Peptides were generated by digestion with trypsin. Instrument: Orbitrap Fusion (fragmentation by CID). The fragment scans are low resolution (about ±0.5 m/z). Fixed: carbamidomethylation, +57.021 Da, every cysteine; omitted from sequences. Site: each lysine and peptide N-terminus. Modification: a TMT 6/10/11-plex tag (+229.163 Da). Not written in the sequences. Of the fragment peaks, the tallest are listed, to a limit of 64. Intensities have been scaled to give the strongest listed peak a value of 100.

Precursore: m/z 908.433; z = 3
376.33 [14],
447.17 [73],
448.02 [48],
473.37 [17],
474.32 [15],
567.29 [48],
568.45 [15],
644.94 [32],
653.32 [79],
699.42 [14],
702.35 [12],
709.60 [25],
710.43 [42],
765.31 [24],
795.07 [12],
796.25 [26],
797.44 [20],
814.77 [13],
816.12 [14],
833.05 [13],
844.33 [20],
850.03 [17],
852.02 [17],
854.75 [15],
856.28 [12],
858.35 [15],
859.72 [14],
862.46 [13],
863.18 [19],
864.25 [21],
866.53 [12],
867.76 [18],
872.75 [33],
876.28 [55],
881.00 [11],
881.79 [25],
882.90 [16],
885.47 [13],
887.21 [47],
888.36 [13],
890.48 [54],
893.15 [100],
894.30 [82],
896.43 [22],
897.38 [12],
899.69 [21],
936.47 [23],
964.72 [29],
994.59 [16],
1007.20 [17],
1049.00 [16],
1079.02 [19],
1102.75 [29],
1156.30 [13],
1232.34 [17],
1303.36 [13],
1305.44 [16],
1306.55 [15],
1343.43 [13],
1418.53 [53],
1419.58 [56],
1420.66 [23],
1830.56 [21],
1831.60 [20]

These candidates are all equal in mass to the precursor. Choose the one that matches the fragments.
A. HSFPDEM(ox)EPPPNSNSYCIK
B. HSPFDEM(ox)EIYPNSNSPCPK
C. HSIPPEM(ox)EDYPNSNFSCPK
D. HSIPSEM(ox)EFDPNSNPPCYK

D, that is, HSIPSEM(ox)EFDPNSNPPCYK.

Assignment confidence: very high
Peak labels: 699.42 y3, 796.25 y4, 893.15 y5, 447.17 y5^2, 1007.20 y6, 1305.44 y9, 653.32 y9^2, 1079.02 y16^2, 567.29 b3, 1156.30 b8, 1303.36 b9, 1418.53 b10, 709.60 b10^2, 1830.56 b14, 964.72 b15^2, 876.28 y5-NH3, 862.46 b6-H2O, 850.03 b13-H2O^2, 376.33 y1 or b5^2, 568.45 b3+i, 1306.55 y9+i, 1419.58 b10+i, 1831.60 b14+i